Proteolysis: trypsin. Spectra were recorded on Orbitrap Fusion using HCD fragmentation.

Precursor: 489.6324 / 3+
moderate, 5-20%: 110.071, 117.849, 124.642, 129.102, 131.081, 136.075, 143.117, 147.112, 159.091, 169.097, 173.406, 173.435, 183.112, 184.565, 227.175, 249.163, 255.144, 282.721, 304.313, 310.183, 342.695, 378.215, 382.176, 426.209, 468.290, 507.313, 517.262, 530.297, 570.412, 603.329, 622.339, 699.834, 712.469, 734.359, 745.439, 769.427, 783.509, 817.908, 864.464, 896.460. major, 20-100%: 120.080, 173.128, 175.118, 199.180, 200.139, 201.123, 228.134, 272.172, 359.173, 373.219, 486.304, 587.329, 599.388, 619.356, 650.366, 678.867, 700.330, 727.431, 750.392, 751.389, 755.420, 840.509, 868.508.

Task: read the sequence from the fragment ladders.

Precursor neutral mass is 1465.875 Da (m/z 489.6324, charge state 3+).

y series, read from the C-terminus, starting from water plus a proton (19.018):
y1 175.118: +156.100 = R
y2 272.172: +97.054 = P
y3 373.219: +101.047 = T
y4 486.304: +113.085 = L/I
y5 599.388: +113.084 = L/I
y6 712.469: +113.081 = L/I
y7 783.509: +71.040 = A
Remaining mass between the last y ion and MH+: 683.37 = residues left unassigned

b series, reading in from the N-terminus, initial value a proton (1.007):
b? 587.329: +586.322 = residues left unassigned
b? 755.420: +168.091 = a gap that may be A + P (this step gives no order)
b? 868.508: +113.088 = L/I

Given the precursor mass, the b ion at 587.329 and the y ion at 783.509 break bonds that are 97.05 apart: P

What the steps support is (586.322 Da)PALLLTPR; they leave the rest open. I and L are not distinguished.

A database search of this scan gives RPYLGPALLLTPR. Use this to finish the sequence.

586.322: RPYLG, 586.323 by calculation
Total: 1465.877 Da calculated, 1465.875 Da from the precursor.

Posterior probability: 99%
Interpreted peaks:
486.30 → y4+
599.39 → y5+
755.42 → b7+
373.22 → y3+
587.33 → b5+
175.12 → y1+
868.51 → b8+
272.17 → y2+
840.51 → a8+
468.29 → y4-H2O+
712.47 → y6+
255.14 → y2-NH3+
342.70 → b6++
136.08 → Imm-Y
378.22 → b7++
783.51 → y7+